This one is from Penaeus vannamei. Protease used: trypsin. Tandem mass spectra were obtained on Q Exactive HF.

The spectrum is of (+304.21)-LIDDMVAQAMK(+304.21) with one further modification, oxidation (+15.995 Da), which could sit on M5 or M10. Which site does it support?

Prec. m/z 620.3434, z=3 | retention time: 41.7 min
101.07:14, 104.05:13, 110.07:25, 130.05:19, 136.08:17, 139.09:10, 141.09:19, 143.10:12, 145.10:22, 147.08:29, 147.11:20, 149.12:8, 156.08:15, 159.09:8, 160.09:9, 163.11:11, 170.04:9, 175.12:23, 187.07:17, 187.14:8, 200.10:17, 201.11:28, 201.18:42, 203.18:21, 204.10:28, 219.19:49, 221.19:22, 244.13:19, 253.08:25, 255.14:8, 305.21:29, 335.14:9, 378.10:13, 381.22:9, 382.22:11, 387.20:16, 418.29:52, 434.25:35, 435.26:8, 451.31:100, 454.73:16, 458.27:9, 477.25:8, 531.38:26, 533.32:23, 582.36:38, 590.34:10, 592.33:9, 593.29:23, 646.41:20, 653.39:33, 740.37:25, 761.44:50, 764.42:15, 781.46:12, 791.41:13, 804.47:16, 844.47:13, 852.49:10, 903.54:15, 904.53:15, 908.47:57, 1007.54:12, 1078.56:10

The location is M5: (+304.21)-LIDDM(+15.99)VAQAMK(+304.21). The ion evidence from y(2)+ at 582.36, y(3)+ at 653.39 and b(5)+ at 908.47 matches a modified M5 and not a modification on M10.

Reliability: almost certain, 99%
Fragment ions: {"101.07": "immonium Q", "104.05": "immonium M", "378.10": "DDM(+15.99) internal", "418.29": "b(1)+", "451.31": "y(1)+", "531.38": "b(2)+", "582.36": "y(2)+", "646.41": "b(3)+", "653.39": "y(3)+", "761.44": "b(4)+", "764.42": "y(4)-NH3+", "781.46": "y(4)+", "844.47": "b(5)-CH4SO+", "852.49": "y(5)+", "908.47": "b(5)+", "1007.54": "b(6)+", "1078.56": "b(7)+"}